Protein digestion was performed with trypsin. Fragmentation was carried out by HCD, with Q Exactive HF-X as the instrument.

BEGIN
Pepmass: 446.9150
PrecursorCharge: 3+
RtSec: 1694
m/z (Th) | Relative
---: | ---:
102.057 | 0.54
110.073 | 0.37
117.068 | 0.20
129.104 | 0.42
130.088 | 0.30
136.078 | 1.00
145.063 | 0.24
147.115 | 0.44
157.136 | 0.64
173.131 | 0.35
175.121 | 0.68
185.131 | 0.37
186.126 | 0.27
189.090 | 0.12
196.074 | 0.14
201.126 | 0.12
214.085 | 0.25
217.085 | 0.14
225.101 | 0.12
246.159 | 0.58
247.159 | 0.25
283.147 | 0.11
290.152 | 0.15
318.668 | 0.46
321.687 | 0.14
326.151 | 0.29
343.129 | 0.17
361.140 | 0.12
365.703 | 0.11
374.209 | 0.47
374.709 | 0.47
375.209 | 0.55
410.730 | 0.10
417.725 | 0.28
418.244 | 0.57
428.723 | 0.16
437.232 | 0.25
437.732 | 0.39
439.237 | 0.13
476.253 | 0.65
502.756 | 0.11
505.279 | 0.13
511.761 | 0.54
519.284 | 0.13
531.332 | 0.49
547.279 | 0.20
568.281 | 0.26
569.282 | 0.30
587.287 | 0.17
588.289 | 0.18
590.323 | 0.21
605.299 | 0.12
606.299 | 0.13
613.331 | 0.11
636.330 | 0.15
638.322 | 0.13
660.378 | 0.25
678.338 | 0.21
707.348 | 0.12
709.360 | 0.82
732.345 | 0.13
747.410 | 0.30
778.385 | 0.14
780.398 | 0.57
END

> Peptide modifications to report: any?
None to report.

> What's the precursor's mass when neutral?
1337.723 Da, obtained as 3 × (m/z − 1.00728).

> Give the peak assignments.
y1 +K (147.115), y5 (519.284), y6 +A (590.323), y11 2+ (613.331), b5 (636.330), b5 2+ (318.668), b6 2+ +L (375.209), b7 2+ +A (410.730), b9 2+ +SD (511.761), b10 2+ +A (547.279), y1-H2O (129.104), y1-NH3 (130.088), b9-H2O 2+ (502.756), Imm-H (110.073)

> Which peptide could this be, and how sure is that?
LNRHDLASDAVK (very high, 99%)

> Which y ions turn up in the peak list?
y1, y5, y6 and y11.

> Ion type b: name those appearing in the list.
b5, b6, b7, b9 and b10.

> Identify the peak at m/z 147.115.
m/z 147.115 is labelled y1, which refers to the last residue (K), charge 1+.